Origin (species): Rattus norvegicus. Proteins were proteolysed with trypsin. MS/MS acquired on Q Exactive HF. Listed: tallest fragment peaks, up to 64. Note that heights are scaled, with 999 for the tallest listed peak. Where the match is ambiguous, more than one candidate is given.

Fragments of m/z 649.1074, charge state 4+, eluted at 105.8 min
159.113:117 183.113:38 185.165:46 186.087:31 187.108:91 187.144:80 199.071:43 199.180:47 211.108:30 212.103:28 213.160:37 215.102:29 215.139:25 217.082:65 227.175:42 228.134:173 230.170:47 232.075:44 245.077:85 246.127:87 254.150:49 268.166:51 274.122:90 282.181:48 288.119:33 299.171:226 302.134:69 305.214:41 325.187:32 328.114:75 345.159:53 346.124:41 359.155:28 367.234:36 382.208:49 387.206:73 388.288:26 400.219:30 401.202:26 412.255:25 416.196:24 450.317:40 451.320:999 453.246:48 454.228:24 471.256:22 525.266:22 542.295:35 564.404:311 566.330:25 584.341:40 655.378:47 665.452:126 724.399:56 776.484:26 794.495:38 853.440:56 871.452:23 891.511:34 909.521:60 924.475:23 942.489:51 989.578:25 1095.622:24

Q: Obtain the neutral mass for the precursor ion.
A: Computed: 2592.400 Da. Method: (m/z − 1.00728) × 4.

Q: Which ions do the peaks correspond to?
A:
451.320	y1
564.404	y2
665.452	y3
794.495	y4
909.521	y5
1095.622	y7
228.134	b2
299.171	b3
412.255	b4
584.341	b6
655.378	b7
871.452	b9
942.489	b10
776.484	y4-H2O
891.511	y5-H2O
211.108	b2-NH3
566.330	b6-H2O
724.399	b8-H2O
853.440	b9-H2O
924.475	b10-H2O
159.113	int. VS-CO
185.165	int. IV-CO
186.087	int. NA
187.108	int. VS
187.144	int. LT-CO
199.071	int. SE-H2O
199.180	int. LI-CO
213.160	int. IV
215.102	int. VD
215.139	int. LT
217.082	int. SE
227.175	int. LI
232.075	int. AC[+57.0215]
245.077	int. DE
246.127	int. C[+57.0215]L-CO
274.122	int. C[+57.0215]L
288.119	int. ASE
302.134	int. SVD
328.114	int. DET-H2O
345.159	int. AC[+57.0215]L
346.124	int. DET
359.155	int. AASE
387.206	int. C[+57.0215]LI
400.219	int. NALT
401.202	int. VSVD
416.196	int. AAC[+57.0215]L
305.214	cleaved tag

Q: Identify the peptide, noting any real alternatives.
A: INALTAASEAAC[+57.0215]LIVSVDETIK[+304.2071], 99%

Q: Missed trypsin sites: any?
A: None present.

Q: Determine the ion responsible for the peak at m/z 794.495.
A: That peak, m/z 794.495, is y4: the last 4 residues (ETIK), charge 1+.

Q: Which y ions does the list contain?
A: y1, y2, y3, y4, y5 and y7.

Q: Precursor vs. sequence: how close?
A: The calculated m/z equals 649.1074; accordingly, the error equals 0.0 ppm.